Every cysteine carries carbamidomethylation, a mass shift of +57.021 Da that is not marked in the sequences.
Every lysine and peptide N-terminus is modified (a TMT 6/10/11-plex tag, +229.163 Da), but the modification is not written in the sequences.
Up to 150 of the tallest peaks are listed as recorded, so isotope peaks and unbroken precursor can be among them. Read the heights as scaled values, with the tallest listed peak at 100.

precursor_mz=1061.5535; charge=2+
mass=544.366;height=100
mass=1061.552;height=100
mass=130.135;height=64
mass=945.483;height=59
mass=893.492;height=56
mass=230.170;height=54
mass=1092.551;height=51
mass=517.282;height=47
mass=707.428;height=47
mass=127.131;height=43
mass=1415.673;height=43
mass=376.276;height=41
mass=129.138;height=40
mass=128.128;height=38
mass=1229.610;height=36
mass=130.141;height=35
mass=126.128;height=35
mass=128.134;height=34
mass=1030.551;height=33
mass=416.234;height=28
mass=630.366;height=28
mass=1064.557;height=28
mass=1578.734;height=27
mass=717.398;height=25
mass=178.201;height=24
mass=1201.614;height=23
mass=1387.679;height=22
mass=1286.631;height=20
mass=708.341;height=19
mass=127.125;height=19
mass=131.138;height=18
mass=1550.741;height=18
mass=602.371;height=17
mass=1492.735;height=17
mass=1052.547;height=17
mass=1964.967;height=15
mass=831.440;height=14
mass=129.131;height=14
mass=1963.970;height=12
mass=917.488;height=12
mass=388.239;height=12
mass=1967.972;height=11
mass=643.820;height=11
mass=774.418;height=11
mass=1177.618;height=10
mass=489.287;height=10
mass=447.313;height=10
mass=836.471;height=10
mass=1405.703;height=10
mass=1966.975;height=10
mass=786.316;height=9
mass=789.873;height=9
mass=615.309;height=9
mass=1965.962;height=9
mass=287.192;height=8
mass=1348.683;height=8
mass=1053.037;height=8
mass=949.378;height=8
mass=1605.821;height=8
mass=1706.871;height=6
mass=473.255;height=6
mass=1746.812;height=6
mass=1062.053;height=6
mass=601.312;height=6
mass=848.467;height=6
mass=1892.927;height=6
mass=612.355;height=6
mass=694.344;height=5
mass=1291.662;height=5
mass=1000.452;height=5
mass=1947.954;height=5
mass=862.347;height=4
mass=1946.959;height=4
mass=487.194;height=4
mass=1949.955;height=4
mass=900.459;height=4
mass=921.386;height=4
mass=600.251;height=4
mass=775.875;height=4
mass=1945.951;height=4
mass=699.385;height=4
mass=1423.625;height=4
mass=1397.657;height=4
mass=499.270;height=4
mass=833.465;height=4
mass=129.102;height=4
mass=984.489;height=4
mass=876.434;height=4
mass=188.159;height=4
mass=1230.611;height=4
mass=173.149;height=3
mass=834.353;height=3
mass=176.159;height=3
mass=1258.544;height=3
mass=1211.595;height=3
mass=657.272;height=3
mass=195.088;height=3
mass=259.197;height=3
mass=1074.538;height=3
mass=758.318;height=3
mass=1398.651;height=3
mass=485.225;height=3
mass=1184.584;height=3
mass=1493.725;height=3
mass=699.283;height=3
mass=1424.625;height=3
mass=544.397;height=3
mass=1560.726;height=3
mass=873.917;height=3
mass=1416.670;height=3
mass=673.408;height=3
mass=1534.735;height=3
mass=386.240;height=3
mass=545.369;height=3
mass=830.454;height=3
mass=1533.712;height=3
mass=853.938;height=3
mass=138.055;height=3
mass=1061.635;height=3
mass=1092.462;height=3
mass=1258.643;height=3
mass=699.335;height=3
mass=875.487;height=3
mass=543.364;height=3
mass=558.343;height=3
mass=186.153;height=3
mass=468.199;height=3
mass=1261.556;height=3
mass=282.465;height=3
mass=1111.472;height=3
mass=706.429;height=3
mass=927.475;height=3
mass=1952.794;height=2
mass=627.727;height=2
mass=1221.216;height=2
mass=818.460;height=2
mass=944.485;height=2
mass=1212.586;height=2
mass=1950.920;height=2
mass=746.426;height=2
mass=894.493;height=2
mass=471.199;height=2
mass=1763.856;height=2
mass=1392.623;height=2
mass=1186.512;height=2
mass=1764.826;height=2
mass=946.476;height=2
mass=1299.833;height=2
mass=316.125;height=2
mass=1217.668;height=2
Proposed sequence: GETISGGNFHGEYPAK [0.99]
Elemental formula: C89[13C]8H146N22[15N]2O29; Theoretical neutral mass: 2121.0897 Da; Precursor error: +1.3 ppm; Intensity explained: 83%; Bond coverage: 15 of 15; Organism: Mus musculus; Residues whose order the peaks leave open: none
Fragment assignments:
544.366 y3+
1061.552 precursor++
130.135 reporter
945.483 b8+
893.492 y6+
230.170 cleaved tag
1092.551 b9+
517.282 b3+
707.428 y4+
127.131 reporter
1415.673 b12+
376.276 y1+
129.138 reporter
128.128 reporter
1229.610 b10+
130.141 reporter
126.128 reporter
128.134 reporter
1030.551 y7+
416.234 b2+
630.366 b4+
1064.557 a9+
1578.734 b13+
717.398 b5+
1201.614 a10+
1387.679 a12+
1286.631 b11+
708.341 b12++
127.125 reporter
131.138 reporter
1550.741 a13+
602.371 a4+
1492.735 y12+
1052.547 precursor-H2O++
831.440 b7+
129.131 reporter
917.488 a8+
388.239 a2+
643.820 b11++
774.418 b6+
1177.618 y8+
489.287 a3+
447.313 y2+
836.471 y5+
1405.703 y11+
789.873 b13++
615.309 b10++
287.192 b1+
1348.683 y10+
1605.821 y13+
1706.871 y14+
1746.812 b15+
1062.053 precursor++ M+1
612.355 b4-H2O+
694.344 y11-H2O++
1291.662 y9+
487.194 int. HGEY
699.385 b5-H2O+
1397.657 b12-H2O+
499.270 b3-H2O+
1230.611 b10+ M+1
1211.595 b10-H2O+
195.088 int. HG
259.197 a1+
1074.538 b9-H2O+
1398.651 b12-H2O+ M+1
1560.726 b13-H2O+
873.917 b15++
1416.670 b12+ M+1
545.369 y3+ M+1
853.938 y14++
1258.643 a11+
699.335 b12-H2O++
875.487 y6-H2O+
927.475 b8-H2O+
818.460 y5-H2O+
746.426 a6+
894.493 y6+ M+1
471.199 int. FHGE
316.125 int. SGGN

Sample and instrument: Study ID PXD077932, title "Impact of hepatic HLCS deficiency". Sampled organism(s): Mus musculus. Recorded for this sample: run type: fraction series; material: liver; genotype: Hlcs floxed; time: 24 h fasted; tmt mix: eGFP-injected control and iCre-injected Hlcs liver knockout; fraction: 14. The enzyme used for digestion was trypsin. Run on Orbitrap Fusion Lumos, fragmented with HCD.